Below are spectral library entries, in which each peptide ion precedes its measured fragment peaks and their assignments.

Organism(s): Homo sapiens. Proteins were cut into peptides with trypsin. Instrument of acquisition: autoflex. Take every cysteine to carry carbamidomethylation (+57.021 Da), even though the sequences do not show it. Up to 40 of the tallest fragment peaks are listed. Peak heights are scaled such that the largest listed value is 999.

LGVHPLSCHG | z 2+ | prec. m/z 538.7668
878.44/66
875.42/304
864.44/145 b8
857.42/120
846.43/70 b8-H2O
836.44/83 a8
827.41/104
808.35/101
807.36/117 y7
799.38/115
762.34/437
745.27/70
744.33/138
727.27/135
726.26/133
719.35/141
670.30/999 y6
661.29/386
653.29/94
644.22/89
643.23/66
616.24/163
596.35/84
595.26/121 int PLSCH
573.24/90 y5
567.27/103
559.31/125
494.23/68
487.26/82
480.16/156
438.21/66
433.28/75
410.13/85
407.24/91 b4
399.20/66
385.12/85
379.24/173
373.13/88 y3
284.17/228
249.09/81
Confidence: firm

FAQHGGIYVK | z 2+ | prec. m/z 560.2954
973.54/139
973.52/151
973.49/294 b9
955.49/123 y9-NH3
945.49/117 a9
901.48/272 y8
885.57/137
876.40/113
874.41/828 b8
857.40/146 b8-NH3
847.43/202
774.44/235
773.43/999 y7
755.35/161
727.34/178
711.35/700 b7
703.34/112
693.33/111 b7-H2O
683.36/177 a7
665.35/111
639.28/385
636.37/966 y6
599.33/129
598.28/293 b6
598.26/230
579.36/115
579.35/134 y5
528.25/254
486.77/110 y9++
484.22/115 b4
448.22/171
443.24/156
442.24/138
433.23/155
365.19/135
347.16/135 b3
337.19/168
320.18/123
306.12/169
291.16/179
Confidence: firm

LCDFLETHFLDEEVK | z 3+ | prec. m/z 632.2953
1117.56/151 y9
1117.53/122
1101.50/67
1017.51/159
1016.50/112 y8
1003.48/61
903.37/93
891.40/992 y14++
890.40/115
882.40/130 y14-H2O++
879.45/411 y7
872.38/60
869.39/59
811.39/999 y13++
803.39/60
754.38/371 y12++ isotope
753.87/334 y12++
745.87/72
745.31/65
732.37/156 y6
680.34/290 y11++
674.39/73
667.26/72
628.31/102
623.80/196 y10++
619.30/139 y5
614.79/95 y10-H2O++
594.61/203 y14+++
589.27/81
588.32/59
559.78/120
536.21/115 b4
504.26/123 y4
423.13/70 int CDF
389.14/123 b3
374.12/96 int DEE
298.14/109
276.06/108
263.09/71
246.12/70
Confidence: firm

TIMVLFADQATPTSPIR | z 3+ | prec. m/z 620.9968
971.54/63
952.52/41 y9-H2O
886.41/38
842.48/104 y8
824.47/67 y8-H2O
807.40/47
803.41/67
791.39/52
773.41/41
771.43/208 y7
758.43/45 b7-H2O
758.37/94
729.42/37
719.32/35
705.40/94 b6
702.35/56
670.39/999 y6
626.36/66
612.30/66
597.30/36
573.34/114 y5
568.25/39
564.78/37
534.26/39
533.23/37
487.22/47
480.28/50
476.76/39 y9-H2O++
472.28/70 y4
466.24/35
460.75/43
458.77/36
447.22/46 int LFAD
404.20/38
394.18/35
385.25/43 y3
371.17/36
269.13/41
244.09/58 int DQ
215.14/65 b2
Confidence: firm